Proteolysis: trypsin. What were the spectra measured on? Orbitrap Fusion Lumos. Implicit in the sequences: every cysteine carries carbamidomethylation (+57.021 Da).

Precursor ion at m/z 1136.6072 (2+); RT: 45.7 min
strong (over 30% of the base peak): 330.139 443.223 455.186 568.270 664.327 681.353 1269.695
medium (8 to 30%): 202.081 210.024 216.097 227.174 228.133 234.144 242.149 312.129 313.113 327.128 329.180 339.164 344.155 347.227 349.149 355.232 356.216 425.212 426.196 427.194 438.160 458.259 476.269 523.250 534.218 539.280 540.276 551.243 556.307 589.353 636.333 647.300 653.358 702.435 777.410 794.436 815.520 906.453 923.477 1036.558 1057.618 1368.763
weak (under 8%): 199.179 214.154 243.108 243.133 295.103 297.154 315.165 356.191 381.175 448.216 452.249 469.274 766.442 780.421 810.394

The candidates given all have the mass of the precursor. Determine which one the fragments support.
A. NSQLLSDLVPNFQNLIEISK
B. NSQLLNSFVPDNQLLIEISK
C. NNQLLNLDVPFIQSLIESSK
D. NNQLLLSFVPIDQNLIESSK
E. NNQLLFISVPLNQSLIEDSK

Candidate B, NSQLLNSFVPDNQLLIEISK.

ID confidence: 0.99
Peaks accounted for:
330.14	b3
1269.70	y11
443.22	b4
681.35	internal PDNQLL
568.27	internal PDNQL
455.19	internal PDNQ
476.27	y4
234.14	y2
589.35	y5
702.44	y6
312.13	b3-H2O
313.11	b3-NH3
327.13	internal PDN
426.20	b4-NH3
202.08	b2
347.23	y3
216.10	internal SQ
1368.76	y12
329.18	internal SQL
227.17	internal LL
1057.62	y9
815.52	y7
349.15	internal NSF
556.31	b5
228.13	internal LN
356.22	internal LIE
242.15	internal QL
355.23	internal QLL
539.28	b5-NH3
425.21	b4-H2O
458.26	y4-H2O
199.18	internal LL-CO
243.13	internal IE
356.19	internal NQL
315.17	internal LNS
469.27	internal QLLN
243.11	internal NQ
448.22	internal NSFV
214.15	internal QL-CO
297.15	internal LNS-H2O